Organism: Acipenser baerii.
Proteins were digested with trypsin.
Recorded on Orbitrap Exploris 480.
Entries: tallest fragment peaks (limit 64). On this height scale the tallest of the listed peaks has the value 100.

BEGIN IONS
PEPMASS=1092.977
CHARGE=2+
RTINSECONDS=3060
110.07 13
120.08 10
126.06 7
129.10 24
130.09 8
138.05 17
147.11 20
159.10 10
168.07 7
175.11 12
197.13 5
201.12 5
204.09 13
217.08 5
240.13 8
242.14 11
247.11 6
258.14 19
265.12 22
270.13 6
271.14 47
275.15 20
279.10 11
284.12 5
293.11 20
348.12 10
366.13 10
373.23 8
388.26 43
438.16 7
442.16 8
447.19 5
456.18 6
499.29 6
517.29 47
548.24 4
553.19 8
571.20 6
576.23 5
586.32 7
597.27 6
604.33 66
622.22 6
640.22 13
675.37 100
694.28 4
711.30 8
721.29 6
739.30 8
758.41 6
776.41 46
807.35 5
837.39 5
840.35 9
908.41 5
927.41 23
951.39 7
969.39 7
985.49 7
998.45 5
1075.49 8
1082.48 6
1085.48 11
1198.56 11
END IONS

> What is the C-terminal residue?
Lysine [K].

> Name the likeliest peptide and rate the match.
EYYDSVTELSAC[Trioxidation]TASELQK
Est. probability: 90%
Other possibilities: n/a

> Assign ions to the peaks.
147.11 is y1+, 388.26 is y3+, 517.29 is y4+, 604.33 is y5+, 675.37 is y6+, 776.41 is y7+, 927.41 is y8+, 998.45 is y9+, 1085.48 is y10+, 1198.56 is y11+, 293.11 is b2+, 456.18 is b3+, 571.20 is b4+, 130.09 is y1-NH3+, 499.29 is y4-H2O+, 586.32 is y5-H2O+, 758.41 is y7-H2O+, 438.16 is b3-H2O+, 553.19 is b4-H2O+, 640.22 is b5-H2O+, 739.30 is b6-H2O+, 840.35 is b7-H2O+, 265.12 is a2+, 201.12 is int(VT), 217.08 is int(SE), 279.10 is int(YD), 348.12 is int(YDS-H2O), 366.13 is int(YDS), 442.16 is int(YYD)

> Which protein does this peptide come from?
Transferrin-like domain-containing protein (EOD39_6957, A0A444U8B4, Acipenser ruthenus), residues 669 to 687; number of other genes with the same peptide: 1.

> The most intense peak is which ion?
Identity of m/z 675.37: y6+ - the last 6 residues (ASELQK), charge 1+.